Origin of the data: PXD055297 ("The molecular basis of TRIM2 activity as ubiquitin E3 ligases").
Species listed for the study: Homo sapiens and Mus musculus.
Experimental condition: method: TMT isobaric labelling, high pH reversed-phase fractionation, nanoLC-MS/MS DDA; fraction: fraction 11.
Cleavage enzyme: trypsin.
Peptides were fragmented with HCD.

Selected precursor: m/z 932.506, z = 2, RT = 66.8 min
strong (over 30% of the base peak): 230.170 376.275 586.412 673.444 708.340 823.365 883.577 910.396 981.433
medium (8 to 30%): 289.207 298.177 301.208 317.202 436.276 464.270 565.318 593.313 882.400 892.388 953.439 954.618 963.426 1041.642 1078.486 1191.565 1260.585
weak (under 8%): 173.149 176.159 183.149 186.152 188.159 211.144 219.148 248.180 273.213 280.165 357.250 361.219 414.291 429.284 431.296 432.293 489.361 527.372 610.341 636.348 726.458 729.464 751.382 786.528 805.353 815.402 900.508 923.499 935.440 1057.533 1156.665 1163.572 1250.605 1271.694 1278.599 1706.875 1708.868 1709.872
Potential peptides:
  (+229.16)-SFEDDSAPLSPLK(+229.16), probability 99%
Molecular formula: C78[13C]8H136N16[15N]2O27 | Calculated monoisotopic mass: 1863.0031 Da | Share of listed intensity explained: 87% | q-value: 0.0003 | From protein: Gamma-adducin (Add3, Q9QYB5) | Location: 414-426 | Peptide ends: one end was not made by the enzyme
Fragment assignments: 183.149 -> int PL-CO; 211.144 -> int PL; 230.170 -> intact tag; 280.165 -> int PLS-H2O; 289.207 -> a1; 298.177 -> int PLS; 317.202 -> b1; 376.275 -> y1; 436.276 -> a2; 464.270 -> b2; 489.361 -> y2; 565.318 -> a3; 586.412 -> y3; 593.313 -> b3; 636.348 -> y10^2+; 673.444 -> y4; 708.340 -> b4; 786.528 -> y5; 805.353 -> b5-H2O; 823.365 -> b5; 882.400 -> a6; 883.577 -> y6; 892.388 -> b6-H2O; 910.396 -> b6; 923.499 -> parent-H2O^2+; 953.439 -> a7; 954.618 -> y7; 963.426 -> b7-H2O; 981.433 -> b7; 1041.642 -> y8; 1078.486 -> b8; 1156.665 -> y9; 1163.572 -> a9; 1191.565 -> b9; 1250.605 -> a10; 1260.585 -> b10-H2O; 1271.694 -> y10; 1278.599 -> b10